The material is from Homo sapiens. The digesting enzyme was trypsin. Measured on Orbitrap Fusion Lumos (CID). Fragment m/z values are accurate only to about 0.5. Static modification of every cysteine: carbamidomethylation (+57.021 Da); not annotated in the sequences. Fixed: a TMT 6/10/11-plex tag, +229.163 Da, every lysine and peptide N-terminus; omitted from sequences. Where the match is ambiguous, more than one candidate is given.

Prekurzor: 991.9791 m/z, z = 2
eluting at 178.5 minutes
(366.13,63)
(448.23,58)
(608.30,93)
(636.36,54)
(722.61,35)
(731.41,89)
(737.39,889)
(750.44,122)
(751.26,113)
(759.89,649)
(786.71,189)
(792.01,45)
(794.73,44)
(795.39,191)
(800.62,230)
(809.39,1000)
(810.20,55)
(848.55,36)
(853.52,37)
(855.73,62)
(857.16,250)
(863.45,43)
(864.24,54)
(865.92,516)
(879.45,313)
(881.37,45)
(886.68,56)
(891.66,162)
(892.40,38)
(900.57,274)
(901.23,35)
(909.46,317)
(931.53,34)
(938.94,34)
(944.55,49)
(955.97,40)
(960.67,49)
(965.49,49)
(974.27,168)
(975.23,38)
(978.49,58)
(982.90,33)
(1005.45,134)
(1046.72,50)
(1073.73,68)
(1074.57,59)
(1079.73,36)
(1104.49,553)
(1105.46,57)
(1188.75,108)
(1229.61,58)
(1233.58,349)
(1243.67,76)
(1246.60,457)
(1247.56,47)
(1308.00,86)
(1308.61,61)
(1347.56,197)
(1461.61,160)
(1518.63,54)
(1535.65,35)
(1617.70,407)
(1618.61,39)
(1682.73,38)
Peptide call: AFCEPGNVENNGVLSF
Estimated confidence: confident
Modifications: only the fixed ones
Calculated monoisotopic mass: 1981.9407 Da
Mass error: +1.5 ppm
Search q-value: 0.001
Protein's organism: Homo sapiens
Stretches of unproven order: P5-N7, G12-V13, L14-F16
Annotation:
(366.13,63) <y3>
(448.23,58) <b2>
(608.30,93) <b3>
(636.36,54) <y6>
(722.61,35) <unassigned>
(731.41,89) <unassigned>
(737.39,889) <b4>
(750.44,122) <y7>
(751.26,113) <unassigned>
(759.89,649) <unassigned>
(786.71,189) <unassigned>
(792.01,45) <unassigned>
(794.73,44) <unassigned>
(795.39,191) <unassigned>
(800.62,230) <unassigned>
(809.39,1000) <unassigned>
(810.20,55) <unassigned>
(848.55,36) <unassigned>
(853.52,37) <unassigned>
(855.73,62) <unassigned>
(857.16,250) <unassigned>
(863.45,43) <a6>
(864.24,54) <unassigned>
(865.92,516) <unassigned>
(879.45,313) <y8>
(881.37,45) <unassigned>
(886.68,56) <unassigned>
(891.66,162) <unassigned>
(892.40,38) <unassigned>
(900.57,274) <unassigned>
(901.23,35) <unassigned>
(909.46,317) <unassigned>
(931.53,34) <unassigned>
(938.94,34) <unassigned>
(944.55,49) <unassigned>
(955.97,40) <unassigned>
(960.67,49) <unassigned>
(965.49,49) <unassigned>
(974.27,168) <unassigned>
(975.23,38) <unassigned>
(978.49,58) <y9>
(982.90,33) <precursor-H2O++>
(1005.45,134) <b7>
(1046.72,50) <unassigned>
(1073.73,68) <unassigned>
(1074.57,59) <unassigned>
(1079.73,36) <unassigned>
(1104.49,553) <b8>
(1105.46,57) <b8 isotope>
(1188.75,108) <unassigned>
(1229.61,58) <y12-NH3>
(1233.58,349) <b9>
(1243.67,76) <unassigned>
(1246.60,457) <y12>
(1247.56,47) <y12 isotope>
(1308.00,86) <unassigned>
(1308.61,61) <unassigned>
(1347.56,197) <b10>
(1461.61,160) <b11>
(1518.63,54) <unassigned>
(1535.65,35) <y14>
(1617.70,407) <b13>
(1618.61,39) <b13 isotope>
(1682.73,38) <y15>